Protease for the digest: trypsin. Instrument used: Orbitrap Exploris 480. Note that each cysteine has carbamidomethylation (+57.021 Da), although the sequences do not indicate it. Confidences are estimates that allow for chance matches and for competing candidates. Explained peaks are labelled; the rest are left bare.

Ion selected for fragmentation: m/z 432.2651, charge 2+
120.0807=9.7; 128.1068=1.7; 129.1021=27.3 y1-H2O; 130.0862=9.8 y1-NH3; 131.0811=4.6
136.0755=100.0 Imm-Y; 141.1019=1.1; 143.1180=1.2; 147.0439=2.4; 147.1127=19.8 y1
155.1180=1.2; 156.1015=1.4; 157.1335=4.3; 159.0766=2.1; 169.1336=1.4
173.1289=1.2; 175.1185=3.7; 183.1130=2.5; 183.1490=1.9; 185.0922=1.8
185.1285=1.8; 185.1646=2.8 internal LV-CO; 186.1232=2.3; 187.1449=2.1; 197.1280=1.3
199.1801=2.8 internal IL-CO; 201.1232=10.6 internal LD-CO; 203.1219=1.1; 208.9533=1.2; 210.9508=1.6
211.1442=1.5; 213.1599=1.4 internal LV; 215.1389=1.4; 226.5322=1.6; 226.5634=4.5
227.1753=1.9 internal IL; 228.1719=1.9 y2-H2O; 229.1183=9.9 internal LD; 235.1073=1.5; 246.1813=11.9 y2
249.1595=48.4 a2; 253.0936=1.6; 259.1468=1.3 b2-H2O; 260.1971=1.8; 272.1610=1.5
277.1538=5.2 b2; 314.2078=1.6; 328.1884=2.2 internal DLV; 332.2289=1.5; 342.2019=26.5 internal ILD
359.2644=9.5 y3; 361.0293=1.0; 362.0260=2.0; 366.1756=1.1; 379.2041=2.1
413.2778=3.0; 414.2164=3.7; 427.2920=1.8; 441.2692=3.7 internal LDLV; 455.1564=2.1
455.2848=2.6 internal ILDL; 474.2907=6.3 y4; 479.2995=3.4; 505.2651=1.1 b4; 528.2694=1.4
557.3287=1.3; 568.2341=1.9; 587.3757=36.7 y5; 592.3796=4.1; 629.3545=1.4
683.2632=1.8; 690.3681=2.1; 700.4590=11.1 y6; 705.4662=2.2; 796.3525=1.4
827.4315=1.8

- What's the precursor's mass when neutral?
  Using (m/z − 1.00728) × 2, the mass is 862.516 Da.

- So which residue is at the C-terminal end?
  K, lysine.

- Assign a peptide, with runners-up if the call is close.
  YILDLVK [secure]